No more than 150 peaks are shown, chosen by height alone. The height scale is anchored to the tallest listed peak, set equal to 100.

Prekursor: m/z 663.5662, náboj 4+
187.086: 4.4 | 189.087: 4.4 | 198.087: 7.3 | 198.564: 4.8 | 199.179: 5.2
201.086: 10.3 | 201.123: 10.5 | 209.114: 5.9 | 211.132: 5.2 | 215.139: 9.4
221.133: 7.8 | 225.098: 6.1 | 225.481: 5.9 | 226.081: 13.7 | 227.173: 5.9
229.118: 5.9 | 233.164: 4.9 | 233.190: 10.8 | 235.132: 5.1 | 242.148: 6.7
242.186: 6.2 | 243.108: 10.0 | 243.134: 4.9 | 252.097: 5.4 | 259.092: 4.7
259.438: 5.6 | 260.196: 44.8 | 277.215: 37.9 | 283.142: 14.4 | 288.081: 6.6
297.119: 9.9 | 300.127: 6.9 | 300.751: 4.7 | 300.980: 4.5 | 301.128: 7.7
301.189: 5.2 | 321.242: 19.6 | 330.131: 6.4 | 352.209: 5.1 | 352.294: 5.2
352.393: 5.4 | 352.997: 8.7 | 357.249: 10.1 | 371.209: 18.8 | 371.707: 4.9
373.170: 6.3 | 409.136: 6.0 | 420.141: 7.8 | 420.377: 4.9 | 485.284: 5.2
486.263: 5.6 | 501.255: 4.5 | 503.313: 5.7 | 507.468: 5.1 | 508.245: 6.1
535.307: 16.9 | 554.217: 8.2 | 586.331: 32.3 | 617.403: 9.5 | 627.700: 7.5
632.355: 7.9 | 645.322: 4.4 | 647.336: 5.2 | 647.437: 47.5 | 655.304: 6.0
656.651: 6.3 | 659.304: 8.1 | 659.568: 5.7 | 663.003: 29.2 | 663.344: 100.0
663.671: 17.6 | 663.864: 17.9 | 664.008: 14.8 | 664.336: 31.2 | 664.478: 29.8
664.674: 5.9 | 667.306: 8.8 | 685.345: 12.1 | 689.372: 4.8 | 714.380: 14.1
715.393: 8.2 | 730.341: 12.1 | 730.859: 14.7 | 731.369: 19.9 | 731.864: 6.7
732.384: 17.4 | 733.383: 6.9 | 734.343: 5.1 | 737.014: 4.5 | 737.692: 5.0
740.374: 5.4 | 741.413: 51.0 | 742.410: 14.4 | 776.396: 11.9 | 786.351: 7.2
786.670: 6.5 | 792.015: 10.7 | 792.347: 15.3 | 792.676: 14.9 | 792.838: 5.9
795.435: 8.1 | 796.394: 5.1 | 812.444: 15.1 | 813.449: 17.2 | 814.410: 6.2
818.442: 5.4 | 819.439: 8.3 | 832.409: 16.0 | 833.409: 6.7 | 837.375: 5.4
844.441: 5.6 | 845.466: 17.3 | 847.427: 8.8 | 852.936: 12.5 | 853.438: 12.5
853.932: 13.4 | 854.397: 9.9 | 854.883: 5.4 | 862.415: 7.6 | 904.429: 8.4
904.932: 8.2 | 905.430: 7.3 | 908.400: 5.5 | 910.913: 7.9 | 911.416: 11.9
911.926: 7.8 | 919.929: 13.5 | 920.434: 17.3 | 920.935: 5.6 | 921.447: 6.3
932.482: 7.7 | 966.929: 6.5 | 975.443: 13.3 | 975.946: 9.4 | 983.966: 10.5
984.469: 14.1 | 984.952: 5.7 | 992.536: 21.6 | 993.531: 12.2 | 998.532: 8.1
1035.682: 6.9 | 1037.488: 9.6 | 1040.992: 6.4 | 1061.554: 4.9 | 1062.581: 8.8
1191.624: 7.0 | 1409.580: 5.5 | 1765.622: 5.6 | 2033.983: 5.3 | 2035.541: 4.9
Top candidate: QNAEELQDFMRDLENWEKDIK
Estimated probability: 90%
Chemical formula: C114H175N31O40S | Mass error: +0.9 ppm | Share of listed intensity explained: 17% | Backbone bonds with an ion: 11 of 20 | Protein match: RNA polymerase II-associated protein 3 (RPAP3, Q9H6T3) | Organism: Homo sapiens | Measured neutral mass: 2650.236 Da | Residues whose order the peaks leave open: Q1-N2, A3-E4, E5-L6, F9-R11, D12-E14, K18-D19, I20-K21
Interpreted peaks: 225.098 b_2-18; 226.081 b_2-17; 242.186 y_2-18; 243.108 b_2; 260.196 y_2; 297.119 b_3-17; 503.313 y_4; 554.217 b_5-18; 632.355 y_5; 645.322 y_10^2+; 659.304 precursor-17^4+; 667.306 b_6-18; 714.380 y_11-18^2+; 737.014 y_17^3+; 818.442 y_6; 862.415 y_13^2+; 908.400 b_15-18^2+; 911.416 y_14-17^2+; 911.926 y_14-17^2+ M+1; 919.929 y_14^2+; 920.434 y_14^2+ M+1; 920.935 y_14^2+ M+2; 932.482 y_7; 975.443 y_15-17^2+; 975.946 y_15-17^2+ M+1; 983.966 y_15^2+; 984.469 y_15^2+ M+1
Probable co-eluting peptide: KEDLVFIFWAPESAPLK [z=3] - 357.249 y_3; 373.170 b_3; 741.413 y_7; 812.444 y_8; 992.536 b_8; 998.532 y_9

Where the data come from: Taxonomy: Homo sapiens. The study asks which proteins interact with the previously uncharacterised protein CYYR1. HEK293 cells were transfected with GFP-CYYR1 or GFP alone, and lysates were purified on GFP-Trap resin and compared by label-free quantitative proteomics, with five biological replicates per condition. Experimental condition: strain: HEK293; material: cell lysate; extract: GFP-Trap affinity pull-down. Peptides were produced with trypsin as the protease. How were the spectra acquired? On Q Exactive HF-X, using HCD.